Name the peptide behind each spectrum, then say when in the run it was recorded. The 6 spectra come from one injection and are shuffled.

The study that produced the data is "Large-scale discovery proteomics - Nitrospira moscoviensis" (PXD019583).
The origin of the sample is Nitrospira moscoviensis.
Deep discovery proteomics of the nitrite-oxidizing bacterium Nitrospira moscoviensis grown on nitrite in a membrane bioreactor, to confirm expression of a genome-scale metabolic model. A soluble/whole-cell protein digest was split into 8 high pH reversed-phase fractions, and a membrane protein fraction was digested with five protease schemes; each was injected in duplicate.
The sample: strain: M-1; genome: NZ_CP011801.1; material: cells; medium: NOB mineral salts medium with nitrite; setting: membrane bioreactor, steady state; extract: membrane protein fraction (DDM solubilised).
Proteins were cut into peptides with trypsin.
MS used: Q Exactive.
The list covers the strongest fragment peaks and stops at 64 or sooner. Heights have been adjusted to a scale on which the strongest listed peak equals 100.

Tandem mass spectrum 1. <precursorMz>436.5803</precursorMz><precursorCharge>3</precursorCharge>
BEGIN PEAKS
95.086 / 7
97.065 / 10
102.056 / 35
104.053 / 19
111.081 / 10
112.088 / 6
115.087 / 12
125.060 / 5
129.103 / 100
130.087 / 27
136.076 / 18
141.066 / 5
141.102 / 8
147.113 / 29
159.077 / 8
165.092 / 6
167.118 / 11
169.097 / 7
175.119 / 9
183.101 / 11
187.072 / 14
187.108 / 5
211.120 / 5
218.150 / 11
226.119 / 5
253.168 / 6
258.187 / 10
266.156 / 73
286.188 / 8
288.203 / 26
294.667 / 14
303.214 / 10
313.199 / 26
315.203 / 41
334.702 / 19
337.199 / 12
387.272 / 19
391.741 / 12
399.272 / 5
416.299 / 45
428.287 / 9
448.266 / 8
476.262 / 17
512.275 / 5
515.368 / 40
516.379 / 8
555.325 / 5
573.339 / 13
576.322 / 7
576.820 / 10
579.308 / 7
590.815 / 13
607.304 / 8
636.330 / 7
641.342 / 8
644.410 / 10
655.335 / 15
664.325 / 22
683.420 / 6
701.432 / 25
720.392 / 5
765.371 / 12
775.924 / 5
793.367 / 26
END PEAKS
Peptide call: GVRYMGEVLRK
Match probability: 99%
Peak labels:
BEGIN PEAKS
95.086 / 7 "unknown"
97.065 / 10 "unknown"
102.056 / 35 "immonium E"
104.053 / 19 "immonium M"
111.081 / 10 "unknown"
112.088 / 6 "immonium R-NH3"
115.087 / 12 "unknown"
125.060 / 5 "unknown"
129.103 / 100 "a2"
130.087 / 27 "y1-NH3"
136.076 / 18 "immonium Y"
141.066 / 5 "unknown"
141.102 / 8 "unknown"
147.113 / 29 "y1"
159.077 / 8 "GE-CO internal"
165.092 / 6 "unknown"
167.118 / 11 "unknown"
169.097 / 7 "unknown"
175.119 / 9 "unknown"
183.101 / 11 "unknown"
187.072 / 14 "GE internal"
187.108 / 5 "unknown"
211.120 / 5 "unknown"
218.150 / 11 "unknown"
226.119 / 5 "unknown"
253.168 / 6 "unknown"
258.187 / 10 "y4 2+"
266.156 / 73 "unknown"
286.188 / 8 "y2-NH3"
288.203 / 26 "unknown"
294.667 / 14 "unknown"
303.214 / 10 "y2"
313.199 / 26 "b3"
315.203 / 41 "unknown"
334.702 / 19 "unknown"
337.199 / 12 "unknown"
387.272 / 19 "unknown"
391.741 / 12 "unknown"
399.272 / 5 "y3-NH3"
416.299 / 45 "y3"
428.287 / 9 "unknown"
448.266 / 8 "a4"
476.262 / 17 "b4"
512.275 / 5 "unknown"
515.368 / 40 "y4"
516.379 / 8 "unknown"
555.325 / 5 "unknown"
573.339 / 13 "unknown"
576.322 / 7 "y9 2+"
576.820 / 10 "y9 2+ isotope"
579.308 / 7 "a5"
590.815 / 13 "unknown"
607.304 / 8 "b5"
636.330 / 7 "a6"
641.342 / 8 "unknown"
644.410 / 10 "y5"
655.335 / 15 "unknown"
664.325 / 22 "b6"
683.420 / 6 "y6-H2O"
701.432 / 25 "y6"
720.392 / 5 "unknown"
765.371 / 12 "a7"
775.924 / 5 "unknown"
793.367 / 26 "b7"
END PEAKS
Recorded at 13.4 min

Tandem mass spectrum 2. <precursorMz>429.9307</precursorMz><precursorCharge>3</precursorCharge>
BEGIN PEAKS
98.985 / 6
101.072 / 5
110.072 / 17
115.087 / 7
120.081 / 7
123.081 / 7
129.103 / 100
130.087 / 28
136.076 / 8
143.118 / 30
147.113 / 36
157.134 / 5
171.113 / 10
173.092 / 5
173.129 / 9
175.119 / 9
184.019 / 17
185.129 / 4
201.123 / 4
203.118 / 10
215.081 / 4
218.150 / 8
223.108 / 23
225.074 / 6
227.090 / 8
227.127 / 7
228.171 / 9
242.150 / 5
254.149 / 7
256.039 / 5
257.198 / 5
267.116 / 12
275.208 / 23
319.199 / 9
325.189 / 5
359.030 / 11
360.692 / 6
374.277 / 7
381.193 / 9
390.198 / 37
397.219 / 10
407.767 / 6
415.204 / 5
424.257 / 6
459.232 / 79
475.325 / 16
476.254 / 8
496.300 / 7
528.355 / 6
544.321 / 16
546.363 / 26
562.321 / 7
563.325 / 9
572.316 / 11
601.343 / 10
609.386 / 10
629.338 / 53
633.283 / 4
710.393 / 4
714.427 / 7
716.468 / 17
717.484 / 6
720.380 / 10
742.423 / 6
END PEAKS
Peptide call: RSGTGLGLATVKK
Match probability: 99%
Peak labels:
BEGIN PEAKS
98.985 / 6 "unknown"
101.072 / 5 "unknown"
110.072 / 17 "unknown"
115.087 / 7 "unknown"
120.081 / 7 "unknown"
123.081 / 7 "unknown"
129.103 / 100 "y1-H2O"
130.087 / 28 "y1-NH3"
136.076 / 8 "unknown"
143.118 / 30 "unknown"
147.113 / 36 "y1"
157.134 / 5 "unknown"
171.113 / 10 "unknown"
173.092 / 5 "unknown"
173.129 / 9 "unknown"
175.119 / 9 "unknown"
184.019 / 17 "unknown"
185.129 / 4 "unknown"
201.123 / 4 "unknown"
203.118 / 10 "unknown"
215.081 / 4 "unknown"
218.150 / 8 "unknown"
223.108 / 23 "unknown"
225.074 / 6 "unknown"
227.090 / 8 "unknown"
227.127 / 7 "unknown"
228.171 / 9 "unknown"
242.150 / 5 "GLA internal"
254.149 / 7 "unknown"
256.039 / 5 "unknown"
257.198 / 5 "y2-H2O"
267.116 / 12 "unknown"
275.208 / 23 "y2"
319.199 / 9 "unknown"
325.189 / 5 "unknown"
359.030 / 11 "unknown"
360.692 / 6 "unknown"
374.277 / 7 "y3"
381.193 / 9 "unknown"
390.198 / 37 "unknown"
397.219 / 10 "unknown"
407.767 / 6 "unknown"
415.204 / 5 "unknown"
424.257 / 6 "precursor-NH3 3+"
459.232 / 79 "b5"
475.325 / 16 "y4"
476.254 / 8 "unknown"
496.300 / 7 "unknown"
528.355 / 6 "y5-H2O"
544.321 / 16 "a6"
546.363 / 26 "y5"
562.321 / 7 "unknown"
563.325 / 9 "unknown"
572.316 / 11 "b6"
601.343 / 10 "a7"
609.386 / 10 "unknown"
629.338 / 53 "b7"
633.283 / 4 "unknown"
710.393 / 4 "unknown"
714.427 / 7 "a8"
716.468 / 17 "y7"
717.484 / 6 "unknown"
720.380 / 10 "unknown"
742.423 / 6 "b8"
END PEAKS
Recorded at 9.6 min

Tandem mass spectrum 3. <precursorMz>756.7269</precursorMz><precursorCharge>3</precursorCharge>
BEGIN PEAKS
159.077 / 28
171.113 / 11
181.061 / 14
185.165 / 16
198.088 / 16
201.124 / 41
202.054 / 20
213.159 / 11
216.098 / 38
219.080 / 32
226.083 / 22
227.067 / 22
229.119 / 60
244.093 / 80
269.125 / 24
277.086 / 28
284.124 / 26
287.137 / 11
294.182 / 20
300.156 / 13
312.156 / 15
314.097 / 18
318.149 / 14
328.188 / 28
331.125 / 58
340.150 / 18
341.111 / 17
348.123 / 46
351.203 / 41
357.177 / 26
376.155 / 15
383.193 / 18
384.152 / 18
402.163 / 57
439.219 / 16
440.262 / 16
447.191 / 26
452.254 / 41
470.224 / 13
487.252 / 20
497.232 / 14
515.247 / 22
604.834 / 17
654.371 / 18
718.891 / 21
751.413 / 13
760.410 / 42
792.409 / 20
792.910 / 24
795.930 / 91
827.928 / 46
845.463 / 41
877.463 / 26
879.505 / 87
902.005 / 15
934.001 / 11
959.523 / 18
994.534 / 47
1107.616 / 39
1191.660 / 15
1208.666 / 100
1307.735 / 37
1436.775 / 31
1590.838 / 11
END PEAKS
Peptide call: ASQDLVAM[Oxidation]EVTLDGRTITGFK
Match probability: 99%
Peak labels:
BEGIN PEAKS
159.077 / 28 "b2"
171.113 / 11 "VA internal"
181.061 / 14 "unknown"
185.165 / 16 "LV-CO internal"
198.088 / 16 "SQ-H2O internal"
201.124 / 41 "VT internal"
202.054 / 20 "unknown"
213.159 / 11 "LV internal"
216.098 / 38 "SQ internal"
219.080 / 32 "AM[Oxidation] internal"
226.083 / 22 "unknown"
227.067 / 22 "unknown"
229.119 / 60 "DL internal"
244.093 / 80 "QD internal"
269.125 / 24 "b3-H2O"
277.086 / 28 "M[Oxidation]E internal"
284.124 / 26 "unknown"
287.137 / 11 "b3"
294.182 / 20 "y2"
300.156 / 13 "unknown"
312.156 / 15 "unknown"
314.097 / 18 "unknown"
318.149 / 14 "VAM[Oxidation] internal"
328.188 / 28 "DLV internal"
331.125 / 58 "SQD internal"
340.150 / 18 "unknown"
341.111 / 17 "unknown"
348.123 / 46 "AM[Oxidation]E internal"
351.203 / 41 "y3"
357.177 / 26 "QDL internal"
376.155 / 15 "M[Oxidation]EV internal"
383.193 / 18 "unknown"
384.152 / 18 "b4-H2O"
402.163 / 57 "b4"
439.219 / 16 "unknown"
440.262 / 16 "unknown"
447.191 / 26 "VAM[Oxidation]E internal"
452.254 / 41 "y4"
470.224 / 13 "unknown"
487.252 / 20 "a5"
497.232 / 14 "b5-H2O"
515.247 / 22 "b5"
604.834 / 17 "y11 2+"
654.371 / 18 "y12 2+"
718.891 / 21 "y13 2+"
751.413 / 13 "unknown"
760.410 / 42 "y14-CH4SO 2+"
792.409 / 20 "y14 2+"
792.910 / 24 "y14 2+ isotope"
795.930 / 91 "y15-CH4SO 2+"
827.928 / 46 "y15 2+"
845.463 / 41 "y16-CH4SO 2+"
877.463 / 26 "y16 2+"
879.505 / 87 "y8"
902.005 / 15 "y17-CH4SO 2+"
934.001 / 11 "y17 2+"
959.523 / 18 "unknown"
994.534 / 47 "y9"
1107.616 / 39 "y10"
1191.660 / 15 "unknown"
1208.666 / 100 "y11"
1307.735 / 37 "y12"
1436.775 / 31 "y13"
1590.838 / 11 "unknown"
END PEAKS
Recorded at 30.1 min

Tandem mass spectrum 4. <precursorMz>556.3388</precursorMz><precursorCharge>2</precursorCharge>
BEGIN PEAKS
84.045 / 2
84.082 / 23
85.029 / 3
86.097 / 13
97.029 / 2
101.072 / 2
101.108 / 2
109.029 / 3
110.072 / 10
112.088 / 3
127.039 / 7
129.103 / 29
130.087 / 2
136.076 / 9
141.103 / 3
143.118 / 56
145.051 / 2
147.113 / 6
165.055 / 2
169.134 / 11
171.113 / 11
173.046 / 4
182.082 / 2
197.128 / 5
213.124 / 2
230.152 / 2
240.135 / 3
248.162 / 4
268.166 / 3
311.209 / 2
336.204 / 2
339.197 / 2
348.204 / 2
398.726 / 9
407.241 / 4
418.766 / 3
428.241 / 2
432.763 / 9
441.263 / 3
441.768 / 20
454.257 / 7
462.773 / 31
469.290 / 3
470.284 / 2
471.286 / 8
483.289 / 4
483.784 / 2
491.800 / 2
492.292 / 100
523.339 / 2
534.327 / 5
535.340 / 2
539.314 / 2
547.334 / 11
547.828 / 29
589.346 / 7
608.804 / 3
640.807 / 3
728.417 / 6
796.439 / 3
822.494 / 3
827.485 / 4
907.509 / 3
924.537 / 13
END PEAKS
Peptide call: GLPVRGQRTK
Match probability: 99%
Peak labels:
BEGIN PEAKS
84.045 / 2 "immonium Q-NH3"
84.082 / 23 "immonium K-NH3"
85.029 / 3 "unknown"
86.097 / 13 "immonium L/I"
97.029 / 2 "unknown"
101.072 / 2 "immonium Q"
101.108 / 2 "immonium K"
109.029 / 3 "unknown"
110.072 / 10 "unknown"
112.088 / 3 "immonium R-NH3"
127.039 / 7 "unknown"
129.103 / 29 "y1-H2O"
130.087 / 2 "y1-NH3"
136.076 / 9 "unknown"
141.103 / 3 "unknown"
143.118 / 56 "a2"
145.051 / 2 "unknown"
147.113 / 6 "y1"
165.055 / 2 "unknown"
169.134 / 11 "PV-CO internal"
171.113 / 11 "b2"
173.046 / 4 "unknown"
182.082 / 2 "unknown"
197.128 / 5 "PV internal"
213.124 / 2 "unknown"
230.152 / 2 "y2-H2O"
240.135 / 3 "unknown"
248.162 / 4 "y2"
268.166 / 3 "b3"
311.209 / 2 "unknown"
336.204 / 2 "unknown"
339.197 / 2 "unknown"
348.204 / 2 "unknown"
398.726 / 9 "unknown"
407.241 / 4 "unknown"
418.766 / 3 "unknown"
428.241 / 2 "unknown"
432.763 / 9 "b8 2+"
441.263 / 3 "unknown"
441.768 / 20 "unknown"
454.257 / 7 "unknown"
462.773 / 31 "y8-NH3 2+"
469.290 / 3 "unknown"
470.284 / 2 "unknown"
471.286 / 8 "y8 2+"
483.289 / 4 "b9 2+"
483.784 / 2 "unknown"
491.800 / 2 "unknown"
492.292 / 100 "unknown"
523.339 / 2 "b5"
534.327 / 5 "unknown"
535.340 / 2 "unknown"
539.314 / 2 "unknown"
547.334 / 11 "precursor-H2O 2+"
547.828 / 29 "precursor-NH3 2+"
589.346 / 7 "y5"
608.804 / 3 "unknown"
640.807 / 3 "unknown"
728.417 / 6 "y6-NH3"
796.439 / 3 "unknown"
822.494 / 3 "unknown"
827.485 / 4 "y7-NH3"
907.509 / 3 "unknown"
924.537 / 13 "y8-NH3"
END PEAKS
Recorded at 3.6 min

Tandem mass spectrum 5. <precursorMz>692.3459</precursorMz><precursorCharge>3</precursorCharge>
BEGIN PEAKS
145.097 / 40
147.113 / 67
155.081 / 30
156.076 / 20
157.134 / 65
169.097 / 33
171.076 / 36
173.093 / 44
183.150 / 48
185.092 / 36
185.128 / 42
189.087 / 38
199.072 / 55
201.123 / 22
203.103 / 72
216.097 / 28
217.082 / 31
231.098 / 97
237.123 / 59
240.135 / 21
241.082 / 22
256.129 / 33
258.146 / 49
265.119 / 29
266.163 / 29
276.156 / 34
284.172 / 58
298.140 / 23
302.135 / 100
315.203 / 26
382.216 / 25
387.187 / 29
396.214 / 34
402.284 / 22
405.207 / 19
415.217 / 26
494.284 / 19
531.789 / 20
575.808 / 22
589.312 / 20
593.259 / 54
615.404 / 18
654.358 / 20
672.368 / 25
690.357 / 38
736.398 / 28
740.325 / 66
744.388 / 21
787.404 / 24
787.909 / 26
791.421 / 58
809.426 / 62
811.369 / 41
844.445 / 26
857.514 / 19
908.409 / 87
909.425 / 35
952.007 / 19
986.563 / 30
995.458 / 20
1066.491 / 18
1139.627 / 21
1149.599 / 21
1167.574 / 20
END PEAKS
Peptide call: ESVSLRHVTASPAFGMEEK
Match probability: 99%
Peak labels:
BEGIN PEAKS
145.097 / 40 "unknown"
147.113 / 67 "y1"
155.081 / 30 "unknown"
156.076 / 20 "unknown"
157.134 / 65 "unknown"
169.097 / 33 "unknown"
171.076 / 36 "unknown"
173.093 / 44 "unknown"
183.150 / 48 "unknown"
185.092 / 36 "unknown"
185.128 / 42 "unknown"
189.087 / 38 "a2"
199.072 / 55 "b2-H2O"
201.123 / 22 "unknown"
203.103 / 72 "y3 2+"
216.097 / 28 "unknown"
217.082 / 31 "b2"
231.098 / 97 "unknown"
237.123 / 59 "unknown"
240.135 / 21 "unknown"
241.082 / 22 "unknown"
256.129 / 33 "ASP internal"
258.146 / 49 "y2-H2O"
265.119 / 29 "unknown"
266.163 / 29 "unknown"
276.156 / 34 "y2"
284.172 / 58 "unknown"
298.140 / 23 "b3-H2O"
302.135 / 100 "unknown"
315.203 / 26 "unknown"
382.216 / 25 "unknown"
387.187 / 29 "y3-H2O"
396.214 / 34 "b7-H2O 2+"
402.284 / 22 "unknown"
405.207 / 19 "unknown"
415.217 / 26 "unknown"
494.284 / 19 "SLRH internal"
531.789 / 20 "b10-H2O 2+"
575.808 / 22 "unknown"
589.312 / 20 "unknown"
593.259 / 54 "y5"
615.404 / 18 "unknown"
654.358 / 20 "b6-H2O"
672.368 / 25 "b6"
690.357 / 38 "unknown"
736.398 / 28 "unknown"
740.325 / 66 "y6"
744.388 / 21 "unknown"
787.404 / 24 "unknown"
787.909 / 26 "unknown"
791.421 / 58 "b7-H2O"
809.426 / 62 "b7"
811.369 / 41 "y7"
844.445 / 26 "unknown"
857.514 / 19 "unknown"
908.409 / 87 "y8"
909.425 / 35 "unknown"
952.007 / 19 "unknown"
986.563 / 30 "unknown"
995.458 / 20 "y9"
1066.491 / 18 "y10"
1139.627 / 21 "unknown"
1149.599 / 21 "b11-H2O"
1167.574 / 20 "unknown"
END PEAKS
Recorded at 20.2 min

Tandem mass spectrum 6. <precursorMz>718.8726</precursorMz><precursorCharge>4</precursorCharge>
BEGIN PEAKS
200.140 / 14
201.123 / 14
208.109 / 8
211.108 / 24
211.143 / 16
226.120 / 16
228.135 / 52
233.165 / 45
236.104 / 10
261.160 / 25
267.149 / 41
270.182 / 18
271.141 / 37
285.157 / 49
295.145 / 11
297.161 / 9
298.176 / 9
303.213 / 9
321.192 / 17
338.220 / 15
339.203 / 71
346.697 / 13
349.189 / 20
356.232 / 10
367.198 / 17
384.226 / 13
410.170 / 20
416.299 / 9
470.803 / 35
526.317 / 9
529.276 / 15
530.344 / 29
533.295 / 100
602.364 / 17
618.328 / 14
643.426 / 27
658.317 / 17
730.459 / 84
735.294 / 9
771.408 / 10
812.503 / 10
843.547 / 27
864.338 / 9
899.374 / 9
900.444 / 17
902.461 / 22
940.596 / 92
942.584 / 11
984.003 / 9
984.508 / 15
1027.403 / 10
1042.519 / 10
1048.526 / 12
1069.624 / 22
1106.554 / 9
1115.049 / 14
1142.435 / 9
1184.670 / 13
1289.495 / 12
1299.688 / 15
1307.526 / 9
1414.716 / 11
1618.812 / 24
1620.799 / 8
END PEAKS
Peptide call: LNGVIFFDYGKGFDDDEPLSLNLRK
Match probability: 99%
Peak labels:
BEGIN PEAKS
200.140 / 14 "a2"
201.123 / 14 "LS internal"
208.109 / 8 "unknown"
211.108 / 24 "b2-NH3"
211.143 / 16 "PL internal"
226.120 / 16 "unknown"
228.135 / 52 "b2"
233.165 / 45 "IF-CO internal"
236.104 / 10 "unknown"
261.160 / 25 "IF internal"
267.149 / 41 "b3-H2O"
270.182 / 18 "GVI internal"
271.141 / 37 "NGV internal"
285.157 / 49 "b3"
295.145 / 11 "FF internal"
297.161 / 9 "unknown"
298.176 / 9 "PLS internal"
303.213 / 9 "y2"
321.192 / 17 "unknown"
338.220 / 15 "unknown"
339.203 / 71 "unknown"
346.697 / 13 "unknown"
349.189 / 20 "YGK internal"
356.232 / 10 "a4"
367.198 / 17 "b4-NH3"
384.226 / 13 "b4"
410.170 / 20 "FFD internal"
416.299 / 9 "y3"
470.803 / 35 "y8 2+"
526.317 / 9 "y9-H2O 2+"
529.276 / 15 "unknown"
530.344 / 29 "y4"
533.295 / 100 "unknown"
602.364 / 17 "unknown"
618.328 / 14 "unknown"
643.426 / 27 "y5"
658.317 / 17 "unknown"
730.459 / 84 "y6"
735.294 / 9 "unknown"
771.408 / 10 "unknown"
812.503 / 10 "unknown"
843.547 / 27 "y7"
864.338 / 9 "unknown"
899.374 / 9 "unknown"
900.444 / 17 "unknown"
902.461 / 22 "y16 2+"
940.596 / 92 "y8"
942.584 / 11 "unknown"
984.003 / 9 "y17 2+"
984.508 / 15 "y17 2+ isotope"
1027.403 / 10 "unknown"
1042.519 / 10 "unknown"
1048.526 / 12 "unknown"
1069.624 / 22 "y9"
1106.554 / 9 "unknown"
1115.049 / 14 "y19 2+"
1142.435 / 9 "unknown"
1184.670 / 13 "y10"
1289.495 / 12 "unknown"
1299.688 / 15 "y11"
1307.526 / 9 "unknown"
1414.716 / 11 "y12"
1618.812 / 24 "y14"
1620.799 / 8 "unknown"
END PEAKS
Recorded at 36.0 min